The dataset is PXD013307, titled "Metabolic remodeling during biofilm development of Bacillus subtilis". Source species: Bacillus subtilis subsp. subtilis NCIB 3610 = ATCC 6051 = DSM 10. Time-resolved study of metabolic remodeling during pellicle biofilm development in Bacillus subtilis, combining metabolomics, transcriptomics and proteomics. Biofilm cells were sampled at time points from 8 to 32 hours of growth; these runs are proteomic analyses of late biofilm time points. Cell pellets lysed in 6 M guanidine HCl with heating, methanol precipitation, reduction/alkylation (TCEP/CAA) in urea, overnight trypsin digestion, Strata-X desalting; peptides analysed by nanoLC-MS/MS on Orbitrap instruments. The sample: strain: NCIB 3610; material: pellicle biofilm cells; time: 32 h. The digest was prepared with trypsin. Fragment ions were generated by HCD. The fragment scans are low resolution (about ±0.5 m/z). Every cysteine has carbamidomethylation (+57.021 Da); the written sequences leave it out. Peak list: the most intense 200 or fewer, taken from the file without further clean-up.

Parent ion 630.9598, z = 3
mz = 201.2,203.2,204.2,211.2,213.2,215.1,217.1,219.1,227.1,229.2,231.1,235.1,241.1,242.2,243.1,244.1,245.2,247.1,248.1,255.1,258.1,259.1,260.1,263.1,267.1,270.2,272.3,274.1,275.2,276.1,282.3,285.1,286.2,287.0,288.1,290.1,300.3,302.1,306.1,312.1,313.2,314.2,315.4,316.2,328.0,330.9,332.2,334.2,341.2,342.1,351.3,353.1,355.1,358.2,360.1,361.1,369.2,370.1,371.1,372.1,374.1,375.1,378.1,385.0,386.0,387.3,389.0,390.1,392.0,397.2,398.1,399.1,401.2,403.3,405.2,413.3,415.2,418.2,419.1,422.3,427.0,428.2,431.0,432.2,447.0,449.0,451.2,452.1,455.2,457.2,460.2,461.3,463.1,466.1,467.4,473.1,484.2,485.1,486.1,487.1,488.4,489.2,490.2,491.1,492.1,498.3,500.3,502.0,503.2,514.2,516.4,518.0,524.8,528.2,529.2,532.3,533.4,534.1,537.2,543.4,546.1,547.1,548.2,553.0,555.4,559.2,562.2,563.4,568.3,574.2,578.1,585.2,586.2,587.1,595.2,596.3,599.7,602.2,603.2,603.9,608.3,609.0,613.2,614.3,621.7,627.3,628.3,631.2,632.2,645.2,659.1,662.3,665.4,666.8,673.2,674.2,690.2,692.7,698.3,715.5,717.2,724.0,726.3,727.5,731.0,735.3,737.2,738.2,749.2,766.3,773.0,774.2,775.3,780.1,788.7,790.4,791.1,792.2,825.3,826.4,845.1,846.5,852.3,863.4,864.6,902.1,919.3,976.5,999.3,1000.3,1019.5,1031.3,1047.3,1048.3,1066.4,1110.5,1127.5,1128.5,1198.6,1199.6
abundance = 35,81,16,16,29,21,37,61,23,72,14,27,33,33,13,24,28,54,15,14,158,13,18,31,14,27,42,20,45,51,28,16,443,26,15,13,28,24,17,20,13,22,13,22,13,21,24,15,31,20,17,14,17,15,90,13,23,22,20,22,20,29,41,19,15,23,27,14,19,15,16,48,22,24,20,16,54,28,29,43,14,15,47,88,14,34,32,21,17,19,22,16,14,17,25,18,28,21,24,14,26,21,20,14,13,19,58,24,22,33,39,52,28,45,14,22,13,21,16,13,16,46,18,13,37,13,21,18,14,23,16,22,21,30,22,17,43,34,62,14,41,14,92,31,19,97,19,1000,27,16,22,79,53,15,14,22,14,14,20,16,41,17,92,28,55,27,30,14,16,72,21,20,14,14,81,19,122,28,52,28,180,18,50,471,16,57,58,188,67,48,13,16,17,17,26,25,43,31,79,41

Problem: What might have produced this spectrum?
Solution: AMLDMMAQFDEWFKK (confidence 0.99)

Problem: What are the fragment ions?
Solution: 203.2 is b2 | 258.1 is y2-NH3 | 275.2 is y2 | 316.2 is b3 | 422.3 is y3 | 500.3 is y7²⁺ | 562.2 is b5 | 599.7 is y9²⁺ | 608.3 is y4 | 665.4 is y10²⁺ | 726.3 is b12-H2O²⁺ | 731.0 is y11²⁺ | 788.7 is y12²⁺ | 845.1 is y13²⁺ | 852.3 is y6 | 999.3 is y7 | 1000.3 is y7 13C | 1127.5 is y8 | 1128.5 is y8 13C | 1198.6 is y9 | 1199.6 is y9 13C

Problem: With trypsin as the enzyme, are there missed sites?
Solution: 1 left uncut: after K14.

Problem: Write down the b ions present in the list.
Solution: b2, b3 and b5.

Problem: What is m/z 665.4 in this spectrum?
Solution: The identity of the m/z 665.4 peak is y10²⁺: the last 10 residues (MAQFDEWFKK), charge 2+.

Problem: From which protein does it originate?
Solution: Uncharacterized protein YtxK (ytxK, P37876), residues 313 to 327.